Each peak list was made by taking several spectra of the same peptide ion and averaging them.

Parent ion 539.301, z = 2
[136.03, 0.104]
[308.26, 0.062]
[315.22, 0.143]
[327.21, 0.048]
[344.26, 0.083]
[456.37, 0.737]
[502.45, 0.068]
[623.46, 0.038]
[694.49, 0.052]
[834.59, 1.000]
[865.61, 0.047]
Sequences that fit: {"GWAGIHAIPR": "fairly high, 90%"}
Modified residues: none
Elemental formula: C50H76N16O11
Intensity explained: 82%
Source protein: Beta-fructofuranosidase, cell wall isozyme (P49174)
Organism: Zea mays
Annotation: 456.37 [y4], 834.59 [y8], 315.22 [b3], 344.26 [a4]

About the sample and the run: Biological source: Zea mays. The spectra were recorded with HCD fragmentation. MS2 resolution: low (0.5 m/z tolerance).